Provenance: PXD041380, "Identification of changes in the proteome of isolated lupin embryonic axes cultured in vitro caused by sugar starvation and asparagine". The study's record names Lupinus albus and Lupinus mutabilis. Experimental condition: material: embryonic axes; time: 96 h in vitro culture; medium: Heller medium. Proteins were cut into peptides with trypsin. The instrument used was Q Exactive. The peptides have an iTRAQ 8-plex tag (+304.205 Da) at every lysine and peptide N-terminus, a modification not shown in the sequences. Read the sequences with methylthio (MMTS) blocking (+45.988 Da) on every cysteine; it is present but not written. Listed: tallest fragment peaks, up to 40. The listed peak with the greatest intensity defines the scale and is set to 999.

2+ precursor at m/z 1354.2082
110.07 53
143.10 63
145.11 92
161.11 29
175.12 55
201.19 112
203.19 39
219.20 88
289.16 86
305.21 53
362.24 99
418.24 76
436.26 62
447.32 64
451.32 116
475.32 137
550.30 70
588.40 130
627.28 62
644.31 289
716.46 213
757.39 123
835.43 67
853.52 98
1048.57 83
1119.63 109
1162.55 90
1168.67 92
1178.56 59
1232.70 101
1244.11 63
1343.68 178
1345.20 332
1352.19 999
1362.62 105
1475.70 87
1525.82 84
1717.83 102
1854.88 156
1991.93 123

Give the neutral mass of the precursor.
From (m/z − 1.00728) × 2 we get 2706.402 Da.

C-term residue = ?
Residue: arginine (R).

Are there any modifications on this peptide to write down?
No reportable modification.

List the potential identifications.
GLLQHHEIIAEFEEIPEENR
Estimated probability: 99%

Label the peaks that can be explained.
175.12 = y1; 289.16 = y2; 305.21 = intact tag; 362.24 = b1; 447.32 = a2; 475.32 = b2; 588.40 = b3; 627.28 = y5-NH3; 644.31 = y5; 716.46 = b4; 757.39 = y6; 853.52 = b5; 1119.63 = b7; 1162.55 = y9; 1232.70 = b8; 1345.20 = precursor-H2O²⁺; 1362.62 = y11; 1475.70 = y12; 1717.83 = y14; 1854.88 = y15; 1991.93 = y16